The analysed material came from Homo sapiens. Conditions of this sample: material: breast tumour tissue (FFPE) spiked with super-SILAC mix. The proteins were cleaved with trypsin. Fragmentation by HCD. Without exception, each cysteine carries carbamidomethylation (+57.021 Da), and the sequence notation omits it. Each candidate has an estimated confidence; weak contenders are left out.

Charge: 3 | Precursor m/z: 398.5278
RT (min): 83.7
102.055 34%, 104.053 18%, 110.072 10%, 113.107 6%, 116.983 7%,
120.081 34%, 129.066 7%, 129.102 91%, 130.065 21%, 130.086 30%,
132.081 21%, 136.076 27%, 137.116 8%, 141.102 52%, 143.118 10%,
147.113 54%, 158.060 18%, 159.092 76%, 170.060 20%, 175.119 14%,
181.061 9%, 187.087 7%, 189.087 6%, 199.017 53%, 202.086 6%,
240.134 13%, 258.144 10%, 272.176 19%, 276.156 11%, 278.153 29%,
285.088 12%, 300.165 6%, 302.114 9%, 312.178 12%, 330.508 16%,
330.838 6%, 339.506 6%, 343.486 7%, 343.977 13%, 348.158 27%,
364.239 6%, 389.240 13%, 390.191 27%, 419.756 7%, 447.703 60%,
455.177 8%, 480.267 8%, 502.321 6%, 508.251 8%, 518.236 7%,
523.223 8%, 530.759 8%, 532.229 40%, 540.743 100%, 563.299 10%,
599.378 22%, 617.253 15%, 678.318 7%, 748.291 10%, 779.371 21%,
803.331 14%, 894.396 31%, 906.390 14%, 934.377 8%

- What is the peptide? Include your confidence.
  IWDTDREMK (0.99)

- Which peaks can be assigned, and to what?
  102.055 immonium E
104.053 immonium M
129.102 y1-H2O
130.086 y1-NH3
147.113 y1
159.092 immonium W
272.176 a2
278.153 y2
302.114 int WD
390.191 y6++
447.703 y7++
532.229 y8-NH3++
540.743 y8++
563.299 y4
678.318 y5
779.371 y6
894.396 y7

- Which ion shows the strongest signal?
  The m/z 540.743 peak is y8++, meaning the last 8 residues (WDTDREMK), charge 2+.

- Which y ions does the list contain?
  y1, y2, y4, y5, y6, y7 and y8.